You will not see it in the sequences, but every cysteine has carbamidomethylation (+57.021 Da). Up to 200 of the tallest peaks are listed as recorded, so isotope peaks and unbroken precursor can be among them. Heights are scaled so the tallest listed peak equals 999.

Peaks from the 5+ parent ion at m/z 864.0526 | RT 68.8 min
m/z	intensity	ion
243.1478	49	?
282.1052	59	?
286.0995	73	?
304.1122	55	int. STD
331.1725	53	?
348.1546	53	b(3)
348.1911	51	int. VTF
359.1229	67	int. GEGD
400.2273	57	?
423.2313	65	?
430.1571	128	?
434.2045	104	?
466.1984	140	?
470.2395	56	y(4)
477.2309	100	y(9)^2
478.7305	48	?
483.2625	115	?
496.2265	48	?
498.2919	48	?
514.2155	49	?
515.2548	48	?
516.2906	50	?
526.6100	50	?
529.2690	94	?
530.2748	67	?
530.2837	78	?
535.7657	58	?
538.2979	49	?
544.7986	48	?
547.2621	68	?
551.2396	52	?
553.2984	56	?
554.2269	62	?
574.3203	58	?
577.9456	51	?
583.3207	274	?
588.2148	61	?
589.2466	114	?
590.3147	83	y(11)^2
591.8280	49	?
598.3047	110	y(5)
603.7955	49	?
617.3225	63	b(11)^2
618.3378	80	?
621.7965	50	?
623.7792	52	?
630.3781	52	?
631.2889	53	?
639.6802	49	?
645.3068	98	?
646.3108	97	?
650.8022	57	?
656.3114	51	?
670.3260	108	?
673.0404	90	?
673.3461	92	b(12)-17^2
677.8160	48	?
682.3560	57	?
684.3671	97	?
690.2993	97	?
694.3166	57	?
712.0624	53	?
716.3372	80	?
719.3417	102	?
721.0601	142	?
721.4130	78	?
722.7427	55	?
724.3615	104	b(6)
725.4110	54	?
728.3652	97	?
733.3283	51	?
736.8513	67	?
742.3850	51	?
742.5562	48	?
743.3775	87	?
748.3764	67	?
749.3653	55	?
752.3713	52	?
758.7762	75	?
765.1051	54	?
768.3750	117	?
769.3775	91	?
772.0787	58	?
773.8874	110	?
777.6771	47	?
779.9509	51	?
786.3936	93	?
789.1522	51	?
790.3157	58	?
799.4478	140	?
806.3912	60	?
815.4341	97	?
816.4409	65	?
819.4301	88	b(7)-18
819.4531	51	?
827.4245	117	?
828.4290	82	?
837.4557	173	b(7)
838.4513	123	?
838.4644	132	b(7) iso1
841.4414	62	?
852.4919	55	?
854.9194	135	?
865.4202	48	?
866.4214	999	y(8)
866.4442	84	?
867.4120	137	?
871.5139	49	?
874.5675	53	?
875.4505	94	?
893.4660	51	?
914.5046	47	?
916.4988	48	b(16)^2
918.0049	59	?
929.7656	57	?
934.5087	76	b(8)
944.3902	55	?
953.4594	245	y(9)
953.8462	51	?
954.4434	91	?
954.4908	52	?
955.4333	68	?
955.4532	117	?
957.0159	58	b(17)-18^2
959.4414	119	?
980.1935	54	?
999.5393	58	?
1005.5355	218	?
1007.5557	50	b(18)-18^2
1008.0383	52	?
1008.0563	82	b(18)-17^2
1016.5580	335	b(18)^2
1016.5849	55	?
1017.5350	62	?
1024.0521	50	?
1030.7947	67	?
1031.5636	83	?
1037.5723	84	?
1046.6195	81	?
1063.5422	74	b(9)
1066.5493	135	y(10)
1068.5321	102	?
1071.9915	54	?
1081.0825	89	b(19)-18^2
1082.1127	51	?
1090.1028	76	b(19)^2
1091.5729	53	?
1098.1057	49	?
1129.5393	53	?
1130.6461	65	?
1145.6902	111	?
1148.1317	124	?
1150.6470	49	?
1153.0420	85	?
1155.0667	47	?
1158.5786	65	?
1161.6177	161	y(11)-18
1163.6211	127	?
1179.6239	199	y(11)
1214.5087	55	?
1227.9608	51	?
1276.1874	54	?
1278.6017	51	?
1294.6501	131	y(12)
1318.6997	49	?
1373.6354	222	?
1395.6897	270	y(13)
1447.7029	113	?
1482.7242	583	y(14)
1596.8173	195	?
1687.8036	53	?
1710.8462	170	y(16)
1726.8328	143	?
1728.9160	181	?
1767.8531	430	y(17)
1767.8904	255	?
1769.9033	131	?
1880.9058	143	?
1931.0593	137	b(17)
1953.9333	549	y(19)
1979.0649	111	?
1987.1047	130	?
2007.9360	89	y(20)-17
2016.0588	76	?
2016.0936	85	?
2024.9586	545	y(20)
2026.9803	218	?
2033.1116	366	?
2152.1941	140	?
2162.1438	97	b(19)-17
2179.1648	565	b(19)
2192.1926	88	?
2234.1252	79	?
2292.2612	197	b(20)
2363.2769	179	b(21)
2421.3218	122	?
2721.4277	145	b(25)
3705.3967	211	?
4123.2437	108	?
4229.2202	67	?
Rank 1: AEFFTKLPEVAEEIKVVTFIAGEGDISTDLLSPGNQAHSR
ID confidence: 0.99
Other contenders: none close
Formula: C193H303N49O63; Theoretical neutral mass: 4315.2012 Da; Precursor mass error: +5.9 ppm; Share of listed intensity explained: 38%; Precursor neutral mass: 4315.227 Da

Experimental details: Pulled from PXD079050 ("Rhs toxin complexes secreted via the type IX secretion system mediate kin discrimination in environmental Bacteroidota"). Taxon: Chryseobacterium nematophagum. Conditions of this sample: material: culture supernatant (secreted proteins); time: overnight culture; extract: TCA precipitation. enzyme=trypsin. What were the spectra measured on? timsTOF HT.